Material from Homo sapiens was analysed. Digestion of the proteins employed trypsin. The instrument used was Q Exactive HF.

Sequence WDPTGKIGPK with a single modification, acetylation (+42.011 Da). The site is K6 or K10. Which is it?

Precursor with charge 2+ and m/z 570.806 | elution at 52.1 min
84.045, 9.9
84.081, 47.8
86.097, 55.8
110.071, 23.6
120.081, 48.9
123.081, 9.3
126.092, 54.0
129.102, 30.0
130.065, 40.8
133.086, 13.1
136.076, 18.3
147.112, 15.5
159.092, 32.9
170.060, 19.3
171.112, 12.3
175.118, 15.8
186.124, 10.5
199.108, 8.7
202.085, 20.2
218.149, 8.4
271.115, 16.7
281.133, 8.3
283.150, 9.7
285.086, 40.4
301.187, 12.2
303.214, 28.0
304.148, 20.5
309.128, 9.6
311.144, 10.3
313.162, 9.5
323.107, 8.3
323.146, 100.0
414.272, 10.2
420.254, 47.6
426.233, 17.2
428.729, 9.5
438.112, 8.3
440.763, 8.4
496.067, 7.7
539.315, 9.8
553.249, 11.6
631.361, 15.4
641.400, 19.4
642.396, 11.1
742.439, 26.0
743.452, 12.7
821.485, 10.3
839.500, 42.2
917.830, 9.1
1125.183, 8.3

K6 bears the modification, and the peptide is WDPTGK[+42.0106]IGPK. On the basis of y1 at 147.112, y3 at 301.187 and y4 at 414.272, the site that fits is K6, not K10.

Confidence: high
Annotation:
147.11: y1 +K
301.19: y3 +GP
414.27: y4 +I
641.40: y6 +GK[+42.0106]
742.44: y7 +T
839.50: y8 +P
420.25: y8++
129.10: y1-H2O
821.49: y8-H2O
426.23: internal PTGK[+42.0106]
84.08: imm. K-NH3
86.10: imm. L/I
126.09: imm. K(ac)-NH3
159.09: imm. W